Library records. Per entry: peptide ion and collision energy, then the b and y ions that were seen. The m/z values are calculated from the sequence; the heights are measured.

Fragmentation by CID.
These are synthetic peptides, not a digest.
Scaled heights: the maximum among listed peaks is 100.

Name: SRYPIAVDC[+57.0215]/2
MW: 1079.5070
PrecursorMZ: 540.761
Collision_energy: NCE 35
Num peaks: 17
179.048 10 y1
244.140 3 b2
294.075 71 y2
393.144 15 y3
394.227 4 b7++
407.204 6 b3
451.740 6 b8++
464.181 22 y4
497.245 1 y8++
504.257 1 b4
577.265 1 y5
617.341 30 b5
674.318 5 y6
688.378 21 b6
787.446 100 b7
837.381 5 y7
902.473 21 b8

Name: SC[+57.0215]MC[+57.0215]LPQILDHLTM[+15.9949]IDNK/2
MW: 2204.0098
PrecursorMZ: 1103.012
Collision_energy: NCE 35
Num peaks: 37
376.183 10 y3
379.110 2 b3
489.267 13 y4
539.141 9 b4
608.306 2 y10++
636.302 9 y5
652.225 14 b5
678.299 1 b11++
737.350 12 y6
749.278 4 b6
777.403 15 y13++
785.365 3 b13++
833.945 10 y14++
850.434 10 y7
858.882 10 b14++
877.336 6 b7
913.961 12 y15++
915.424 7 b15++
979.481 10 y16++
987.493 32 y8
990.421 20 b8
1029.959 9 b17++
1059.496 17 y17++
1215.604 28 y10
1218.532 13 b10
1328.688 10 y11
1355.590 15 b11
1456.746 3 y12
1468.675 22 b12
1553.799 100 y13
1569.722 13 b13
1666.883 9 y14
1716.758 7 b14
1826.914 2 y15
1829.842 14 b15
1944.869 31 b16
1957.954 1 y16

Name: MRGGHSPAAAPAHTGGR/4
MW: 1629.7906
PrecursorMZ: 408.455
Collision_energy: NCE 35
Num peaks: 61
145.085 1 y3++
173.089 1 b3++
175.119 2 y1
176.428 1 y5+++
200.107 1 y6+++
209.432 1 b6+++
232.140 1 y2
232.458 1 y7+++
256.137 10 y8+++
264.138 10 y5++
265.462 1 b8+++
270.129 11 b5++
279.816 1 y9+++
289.141 11 b9+++
289.162 11 y3
299.656 10 y6++
303.495 2 y10+++
312.820 3 b10+++
313.645 61 b6++
335.846 100 y11+++
345.170 1 b3
345.171 1 b11+++
348.183 12 y7++
362.171 5 b7++
364.856 32 y12+++
368.850 3 b12+++
383.701 16 y8++
390.210 52 y4
397.690 15 b8++
402.192 14 b4
410.543 1 y13+++
414.537 4 b13+++
419.220 12 y9++
429.550 1 y14+++
433.208 5 b9++
448.219 8 b14+++
448.557 8 y15+++
454.738 18 y10++
467.226 5 b15+++
468.727 8 b10++
486.234 3 b16+++
500.591 2 y16+++
503.265 58 y11++
517.253 3 b11++
527.268 7 y5
539.251 23 b5
546.781 4 y12++
552.772 17 b12++
598.306 2 y6
615.310 1 y13++
621.301 1 b13++
626.283 36 b6
672.332 1 y15++
695.358 8 y7
700.336 1 b15++
766.395 1 y8
794.373 1 b8
837.433 1 y9
865.410 1 b9
908.470 1 y10
936.447 1 b10

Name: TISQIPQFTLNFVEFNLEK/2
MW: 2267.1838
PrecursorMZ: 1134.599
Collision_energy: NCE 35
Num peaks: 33
389.239 1 y3
430.230 4 b4
503.282 4 y4
543.314 13 b5
570.290 1 y9++
640.366 1 b6
650.351 6 y5
677.356 1 y11++
768.425 1 b7
779.393 11 y6
863.446 27 y14++
878.462 5 y7
915.493 5 b8
919.988 10 y15++
984.017 1 y16++
1016.541 3 b9
1025.530 6 y8
1027.533 18 y17++
1139.573 2 y9
1243.668 2 b11
1252.657 7 y10
1353.705 13 y11
1390.737 2 b12
1489.805 5 b13
1500.773 5 y12
1618.848 2 b14
1628.832 2 y13
1725.885 100 y14
1765.916 2 b15
1838.969 3 y15
1879.959 1 b16
1967.027 1 y16
1993.043 1 b17

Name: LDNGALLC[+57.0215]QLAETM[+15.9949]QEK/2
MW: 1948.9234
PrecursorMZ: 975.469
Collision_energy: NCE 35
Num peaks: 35
276.155 1 y2
343.161 1 b3
400.183 2 b4
404.214 4 y3
471.220 6 b5
483.234 1 y8++
547.263 1 y9++
551.249 15 y4
584.304 11 b6
627.279 2 y10++
652.297 63 y5
683.821 1 y11++
697.388 13 b7
740.363 4 y12++
775.881 1 y13++
781.340 66 y6
852.377 76 y7
857.419 8 b8
861.413 19 y15++
918.927 2 y16++
965.461 25 y8
985.477 6 b9
1093.519 30 y9
1098.561 25 b10
1169.598 25 b11
1253.550 100 y10
1298.641 25 b12
1366.634 60 y11
1399.689 7 b13
1479.718 28 y12
1546.724 4 b14
1550.755 3 y13
1607.777 5 y14
1674.783 3 b15
1803.825 6 b16

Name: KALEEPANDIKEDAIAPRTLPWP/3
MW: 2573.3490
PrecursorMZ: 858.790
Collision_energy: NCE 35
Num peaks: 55
286.158 2 b5++
302.150 1 y2
313.223 2 b3
370.203 1 b7++
385.221 1 y6++
399.203 9 y3
427.224 1 b8++
442.266 5 b4
469.266 2 y8++
484.738 4 b9++
512.287 5 y4
541.280 3 b10++
561.327 5 y10++
571.309 18 b5
605.327 4 b11++
613.334 4 y5
668.361 6 b6
669.849 15 b12++
683.362 3 y12++
727.362 30 b13++
739.398 10 b7
747.409 17 y13++
762.881 28 b14++
769.436 11 y6
803.951 32 y14++
819.423 42 b15++
853.441 1 b8
866.488 46 y7
903.468 3 b17++
918.486 4 y16++
937.525 56 y8
968.468 33 b9
981.518 6 b18++
1002.531 23 y18++
1032.042 5 b19++
1050.609 33 y9
1067.052 6 y19++
1081.552 35 b10
1088.584 100 b20++
1121.647 17 y10
1131.574 10 y20++
1137.110 5 b21++
1188.116 8 y21++
1209.647 5 b11
1223.634 24 y22++
1230.150 99 b22++
1236.674 13 y11
1338.690 1 b12
1365.716 9 y12
1453.717 1 b13
1493.811 1 y13
1524.754 1 b14
1606.895 1 y14
1637.838 1 b15
1721.922 1 y15